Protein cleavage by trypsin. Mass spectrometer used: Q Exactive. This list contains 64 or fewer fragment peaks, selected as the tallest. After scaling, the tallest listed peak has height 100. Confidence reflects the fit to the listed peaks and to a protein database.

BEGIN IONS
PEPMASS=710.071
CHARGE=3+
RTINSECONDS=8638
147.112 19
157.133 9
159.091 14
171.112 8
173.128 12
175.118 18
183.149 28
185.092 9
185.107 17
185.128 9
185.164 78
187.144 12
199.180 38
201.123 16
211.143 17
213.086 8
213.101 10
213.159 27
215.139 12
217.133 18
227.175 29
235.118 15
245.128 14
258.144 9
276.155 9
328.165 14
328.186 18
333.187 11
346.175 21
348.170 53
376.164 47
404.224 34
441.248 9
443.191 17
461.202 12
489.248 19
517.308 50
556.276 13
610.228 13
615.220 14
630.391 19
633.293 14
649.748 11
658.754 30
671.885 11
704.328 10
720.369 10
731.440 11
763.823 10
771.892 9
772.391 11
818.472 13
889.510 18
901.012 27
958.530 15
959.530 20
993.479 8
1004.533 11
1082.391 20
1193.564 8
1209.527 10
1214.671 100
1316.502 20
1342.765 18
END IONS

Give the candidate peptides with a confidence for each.
VIDPFTIKPLDASTILASAR (prob. 99%)

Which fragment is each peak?
y1+: 175.118
a2+: 185.164
b2+: 213.159
internal-PFT-H2O: 328.165
b3+: 328.186
y3+: 333.187
internal-PFT: 346.175
y4+: 404.224
internal-DPFT: 461.202
y5+: 517.308
y6+: 630.391
y13++: 671.885
y7+: 731.440
y8+: 818.472
y9+: 889.510
y17++: 901.012
y18++: 958.530
y10+: 1004.533
y12+: 1214.671
y13+: 1342.765

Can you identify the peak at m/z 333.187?
At m/z 333.187: y3+, corresponding to the last 3 residues (SAR), charge 1+.